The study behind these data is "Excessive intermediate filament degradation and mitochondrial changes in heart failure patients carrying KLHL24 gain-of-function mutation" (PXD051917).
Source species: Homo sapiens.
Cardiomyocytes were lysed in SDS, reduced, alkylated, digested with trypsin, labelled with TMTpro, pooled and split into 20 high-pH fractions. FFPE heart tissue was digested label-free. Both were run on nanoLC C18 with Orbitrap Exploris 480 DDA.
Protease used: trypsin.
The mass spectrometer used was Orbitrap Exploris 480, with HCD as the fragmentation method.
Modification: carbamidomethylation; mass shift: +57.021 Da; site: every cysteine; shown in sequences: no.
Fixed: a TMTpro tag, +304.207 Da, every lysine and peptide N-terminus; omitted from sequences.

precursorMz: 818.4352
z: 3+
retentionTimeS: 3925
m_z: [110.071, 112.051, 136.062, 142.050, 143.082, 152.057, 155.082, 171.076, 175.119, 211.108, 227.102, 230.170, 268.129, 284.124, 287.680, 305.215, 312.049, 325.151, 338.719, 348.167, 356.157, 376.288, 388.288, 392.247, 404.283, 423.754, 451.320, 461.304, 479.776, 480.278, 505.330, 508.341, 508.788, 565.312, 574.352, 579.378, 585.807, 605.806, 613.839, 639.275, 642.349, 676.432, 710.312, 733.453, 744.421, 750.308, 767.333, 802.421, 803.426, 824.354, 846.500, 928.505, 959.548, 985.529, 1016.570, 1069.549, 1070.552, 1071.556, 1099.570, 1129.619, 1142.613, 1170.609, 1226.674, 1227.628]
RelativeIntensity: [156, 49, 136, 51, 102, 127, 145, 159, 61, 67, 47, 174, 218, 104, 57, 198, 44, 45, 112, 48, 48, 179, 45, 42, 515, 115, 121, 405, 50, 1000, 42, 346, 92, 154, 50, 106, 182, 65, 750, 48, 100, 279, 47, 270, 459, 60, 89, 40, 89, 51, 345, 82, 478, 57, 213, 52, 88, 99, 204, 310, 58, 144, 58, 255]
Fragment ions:
- GP[Oxidation]-CO internal, 143.082
- GP internal, 155.082
- GP[Oxidation] internal, 171.076
- PP[Oxidation] internal, 211.108
- P[Oxidation]P[Oxidation] internal, 227.102
- P[Oxidation]GP internal, 268.129
- GP[Oxidation]P[Oxidation] internal, 284.124
- whole tag, 305.215
- GPP[Oxidation]G internal, 325.151
- y4²⁺, 338.719
- PSGN internal, 356.157
- a1, 376.288
- b1, 404.283
- y6²⁺, 423.754
- y1, 451.320
- b2, 461.304
- y7²⁺, 480.278
- y2, 508.341
- y8²⁺, 508.788
- y9²⁺, 565.312
- b3, 574.352
- y3, 579.378
- y10²⁺, 613.839
- y11²⁺, 642.349
- y4, 676.432
- y5, 733.453
- b5, 744.421
- y6, 846.500
- b7, 928.505
- y7, 959.548
- b8, 985.529
- y8, 1016.570
- b9, 1099.570
- y9, 1129.619
- a10, 1142.613
- b10, 1170.609
- y10, 1226.674
- b11, 1227.628
Possible sequences: {"VGP[Oxidation]P[Oxidation]GPSGNAGPP[Oxidation]GP[Oxidation]P[Oxidation]GPAGK": "75%"}
Precursor neutral mass: 2452.284 Da